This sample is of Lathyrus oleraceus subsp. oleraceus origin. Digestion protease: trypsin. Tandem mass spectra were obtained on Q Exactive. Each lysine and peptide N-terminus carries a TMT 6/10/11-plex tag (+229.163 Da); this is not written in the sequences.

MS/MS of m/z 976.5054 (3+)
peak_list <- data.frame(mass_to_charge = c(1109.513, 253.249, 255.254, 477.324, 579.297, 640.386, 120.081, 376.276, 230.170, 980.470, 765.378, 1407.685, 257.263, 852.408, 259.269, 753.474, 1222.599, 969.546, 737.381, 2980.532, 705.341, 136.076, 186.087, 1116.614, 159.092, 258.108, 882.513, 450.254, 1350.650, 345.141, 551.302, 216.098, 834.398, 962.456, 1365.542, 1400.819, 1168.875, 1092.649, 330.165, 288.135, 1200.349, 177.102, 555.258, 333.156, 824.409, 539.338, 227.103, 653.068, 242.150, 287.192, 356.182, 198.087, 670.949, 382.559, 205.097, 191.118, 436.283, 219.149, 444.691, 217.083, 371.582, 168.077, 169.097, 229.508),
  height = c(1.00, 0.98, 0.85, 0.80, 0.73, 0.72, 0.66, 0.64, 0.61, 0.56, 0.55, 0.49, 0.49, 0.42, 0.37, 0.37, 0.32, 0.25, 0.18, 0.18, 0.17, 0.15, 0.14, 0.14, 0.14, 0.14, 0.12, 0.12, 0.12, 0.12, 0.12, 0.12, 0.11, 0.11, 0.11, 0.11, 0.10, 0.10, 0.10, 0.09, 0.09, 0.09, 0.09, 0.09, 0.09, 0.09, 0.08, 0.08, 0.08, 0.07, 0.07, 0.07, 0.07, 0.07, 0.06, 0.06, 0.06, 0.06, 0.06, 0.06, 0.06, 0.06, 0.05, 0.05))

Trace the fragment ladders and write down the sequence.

Precursor at m/z 976.5054 and 3+, hence neutral mass 2926.494 Da.

The y series goes from the C-terminus, and its starting value is water plus a proton (19.018):
y1 376.276: +357.258 = K(+229.16)
y2 477.324: +101.048 = T
y3 640.386: +163.062 = Y
y4 753.474: +113.088 = L/I
y5 882.513: +129.039 = E
y6 969.546: +87.033 = S
y7 1116.614: +147.068 = F
From the final y ion to the full peptide (MH+): 1810.89 = a gap that this step does not resolve

Beginning at a proton (1.007), read the b ions from the N-terminus:
b1 287.192: +286.185 = G with the terminal +229.16
b2 450.254: +163.062 = Y
b3 579.297: +129.043 = E
b4 765.378: +186.081 = W
b5 852.408: +87.030 = S
b6 980.470: +128.062 = Q
b7 1109.513: +129.043 = E
b8 1222.599: +113.086 = L/I
b9 1350.650: +128.051 = Q
b10 1407.685: +57.035 = G

Given the precursor mass, the b ion at 1407.685 and the y ion at 1116.614 break bonds that are 404.21 apart: a gap that this step does not resolve

Sequence with mass gaps: GYEWSQELQG{404.21}FSELYTK. Each L may be isoleucine.

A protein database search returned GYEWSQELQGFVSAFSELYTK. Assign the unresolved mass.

404.21 = FVSA (calculated 404.206)
Calculated mass 2926.479 Da; observed 2926.494 Da.

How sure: 0.99
Annotation:
120.081: imm. F
136.076: imm. Y
159.092: imm. W
177.102: internal GF-CO
186.087: internal QG
198.087: internal SQ-H2O
205.097: internal GF
216.098: internal SQ
217.083: internal SE
230.170: cleaved tag
242.150: internal LQ
258.108: internal QE
287.192: b1
330.165: internal SEL
333.156: internal QGF
345.141: internal SQE
376.276: y1
450.254: b2
477.324: y2
551.302: a3
579.297: b3
640.386: y3
737.381: a4
753.474: y4
765.378: b4
824.409: a5
834.398: b5-H2O
852.408: b5
882.513: y5
962.456: b6-H2O
969.546: y6
980.470: b6
1109.513: b7
1116.614: y7
1222.599: b8
1350.650: b9
1407.685: b10